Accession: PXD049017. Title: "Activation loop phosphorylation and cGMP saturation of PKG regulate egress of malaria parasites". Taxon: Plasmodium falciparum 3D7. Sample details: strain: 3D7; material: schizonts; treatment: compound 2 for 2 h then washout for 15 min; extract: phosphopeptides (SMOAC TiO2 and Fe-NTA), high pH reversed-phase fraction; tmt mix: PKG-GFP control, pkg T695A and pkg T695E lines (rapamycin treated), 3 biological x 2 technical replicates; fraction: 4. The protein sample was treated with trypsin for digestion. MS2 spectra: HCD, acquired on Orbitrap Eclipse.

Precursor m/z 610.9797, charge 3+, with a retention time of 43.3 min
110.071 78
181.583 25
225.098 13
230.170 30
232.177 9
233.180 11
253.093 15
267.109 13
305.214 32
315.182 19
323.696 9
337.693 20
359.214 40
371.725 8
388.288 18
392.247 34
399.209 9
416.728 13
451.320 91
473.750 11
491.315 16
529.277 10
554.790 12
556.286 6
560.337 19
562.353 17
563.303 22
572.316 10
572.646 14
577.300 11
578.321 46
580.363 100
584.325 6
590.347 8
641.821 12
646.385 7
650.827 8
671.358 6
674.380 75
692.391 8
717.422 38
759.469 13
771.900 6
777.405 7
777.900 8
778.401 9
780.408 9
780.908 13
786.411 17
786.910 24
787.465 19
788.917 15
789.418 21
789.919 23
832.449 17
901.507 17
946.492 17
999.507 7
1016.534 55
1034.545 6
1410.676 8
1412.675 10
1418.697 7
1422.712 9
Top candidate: (+304.21)-SVS(+79.97)NLNDHEK(+304.21) - 0.99
Modifications: a TMTpro tag on the N-terminus, phosphorylation on S3 and a TMTpro tag on K10 | Theoretical neutral mass: 1829.9170 Da | Mass error: +0.2 ppm | Intensity explained: 63% | Bond coverage: 7 of 9 | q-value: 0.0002 | Protein match: Uncharacterized protein PF13_0277 (PF13_0277, Q8IDG7) | Residues: 602-611 | Organism: Plasmodium falciparum
Labelled peaks:
- y_2, 580.363
- y_1, 451.320
- immonium H, 110.071
- b_4-H3PO4, 674.380
- b_7-H3PO4, 1016.534
- parent-H3PO4^3, 578.321
- y_3^2, 359.214
- y_3, 717.422
- b_1, 392.247
- tag ion, 305.214
- b_3-H3PO4, 560.337
- b_5-H3PO4, 787.465
- y_5, 946.492
- y_2-H2O, 562.353
- b_6-H3PO4, 901.507
- y_4, 832.449
- b_2, 491.315
- int DH, 253.093
- y_4^2, 416.728
- int HE, 267.109
- int DH-CO, 225.098
- b_9-H3PO4^2, 641.821
- y_5^2, 473.750
- b_8-H3PO4^2, 577.300
- y_9-H3PO4^2, 671.358